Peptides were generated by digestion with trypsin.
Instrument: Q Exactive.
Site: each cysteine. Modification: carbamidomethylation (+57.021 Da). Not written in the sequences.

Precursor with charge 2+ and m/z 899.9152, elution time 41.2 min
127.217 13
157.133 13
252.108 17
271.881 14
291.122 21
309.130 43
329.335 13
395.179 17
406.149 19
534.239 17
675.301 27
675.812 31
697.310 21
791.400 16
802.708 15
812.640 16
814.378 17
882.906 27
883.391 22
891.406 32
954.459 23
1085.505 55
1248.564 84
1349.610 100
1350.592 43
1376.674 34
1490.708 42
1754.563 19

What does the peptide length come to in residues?
It has 15 residues.

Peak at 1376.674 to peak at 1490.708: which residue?
The step is 114.034; asparagine (N) has residue mass 114.043 and matches it.

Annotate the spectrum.
252.108 is int NH, 291.122 is b3-18, 309.130 is b3, 406.149 is b4-17, 534.239 is b5-17, 697.310 is b6-17, 791.400 is y7, 814.378 is y13^2, 891.406 is p-17^2, 954.459 is y8, 1085.505 is y9, 1248.564 is y10, 1376.674 is y11, 1490.708 is y12

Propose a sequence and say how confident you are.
{"GNHNKYMYNQSTVSR": "99%"}

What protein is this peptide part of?
Uncharacterized protein (C3747_255g28, A0A2V2VQB6, Trypanosoma cruzi), residues 55 to 69; number of other genes with the same peptide: 2.